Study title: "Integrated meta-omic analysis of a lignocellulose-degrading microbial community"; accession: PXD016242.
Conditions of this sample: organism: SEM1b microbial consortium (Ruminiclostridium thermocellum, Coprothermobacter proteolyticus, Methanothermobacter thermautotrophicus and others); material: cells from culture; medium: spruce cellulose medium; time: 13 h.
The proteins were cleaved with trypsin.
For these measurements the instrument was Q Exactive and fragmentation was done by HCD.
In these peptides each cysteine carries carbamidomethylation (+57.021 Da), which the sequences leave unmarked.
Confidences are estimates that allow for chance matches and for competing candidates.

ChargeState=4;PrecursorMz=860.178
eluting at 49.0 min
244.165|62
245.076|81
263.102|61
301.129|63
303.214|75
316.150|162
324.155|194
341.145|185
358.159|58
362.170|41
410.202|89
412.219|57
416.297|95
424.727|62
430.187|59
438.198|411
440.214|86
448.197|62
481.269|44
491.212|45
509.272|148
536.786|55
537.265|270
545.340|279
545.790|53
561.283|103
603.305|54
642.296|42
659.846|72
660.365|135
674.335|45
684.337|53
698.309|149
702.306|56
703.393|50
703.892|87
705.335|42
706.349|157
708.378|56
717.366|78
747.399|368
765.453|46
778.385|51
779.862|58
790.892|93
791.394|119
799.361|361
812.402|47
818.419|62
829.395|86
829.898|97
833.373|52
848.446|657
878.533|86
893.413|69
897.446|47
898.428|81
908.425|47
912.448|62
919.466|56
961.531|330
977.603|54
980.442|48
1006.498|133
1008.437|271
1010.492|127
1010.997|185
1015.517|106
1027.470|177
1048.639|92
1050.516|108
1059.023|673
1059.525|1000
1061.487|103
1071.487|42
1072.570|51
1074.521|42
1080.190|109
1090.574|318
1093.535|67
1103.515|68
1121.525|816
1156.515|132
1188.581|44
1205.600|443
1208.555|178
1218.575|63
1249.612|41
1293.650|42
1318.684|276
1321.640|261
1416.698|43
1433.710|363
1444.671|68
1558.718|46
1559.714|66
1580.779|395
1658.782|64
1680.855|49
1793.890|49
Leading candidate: SIDSTTGVHYFLPPENVFDLDELTSDEIKR, confident, 99%
Elemental formula: C153H233N37O53 | Monoisotopic mass: 3436.6674 Da | Cleavages seen: 19 of 29 | Protein: TadZ-like receiver domain-containing protein (Cthe_1340, A3DF43) | Position in protein: 205-234 | Protein's organism: Acetivibrio thermocellus | Precursor neutral mass: 3436.683 Da | Order taken from the database: S1-D3, S4-H9, P14-E15, N16-V17, K29-R30
Peak identities:
* 245.076 = int. DE
* 263.102 = int. FD
* 301.129 = int. HY
* 303.214 = y(2)
* 316.150 = b(3)
* 324.155 = int. PPE
* 341.145 = int. PEN
* 358.159 = int. LDE
* 362.170 = int. VFD
* 416.297 = y(3)
* 424.727 = y(7)²⁺
* 438.198 = int. PPEN
* 440.214 = int. PENV
* 448.197 = int. HYF
* 481.269 = y(8)²⁺
* 491.212 = int. FDLD
* 536.786 = y(9)-H2O²⁺
* 537.265 = int. PPENV
* 545.340 = y(4)
* 545.790 = y(9)²⁺
* 561.283 = int. HYFL
* 603.305 = y(10)²⁺
* 659.846 = y(11)²⁺
* 660.365 = y(5)
* 684.337 = int. PPENVF
* 702.306 = int. PENVFD
* 706.349 = y(18)³⁺
* 717.366 = y(12)²⁺
* 747.399 = y(6)
* 790.892 = y(13)²⁺
* 791.394 = y(13)²⁺ 13C
* 848.446 = y(7)
* 897.446 = y(15)²⁺
* 898.428 = b(9)
* 961.531 = y(8)
* 1010.492 = y(17)²⁺
* 1010.997 = y(17)²⁺ 13C
* 1050.516 = y(18)-NH3²⁺
* 1059.023 = y(18)²⁺
* 1059.525 = y(18)²⁺ 13C
* 1061.487 = b(10)
* 1072.570 = y(9)-H2O
* 1090.574 = y(9)
* 1188.581 = y(10)-NH3
* 1205.600 = y(10)
* 1208.555 = b(11)
* 1293.650 = a(12)
* 1318.684 = y(11)
* 1321.640 = b(12)
* 1433.710 = y(12)
* 1559.714 = b(28)-NH3²⁺
* 1580.779 = y(13)
* 1793.890 = y(15)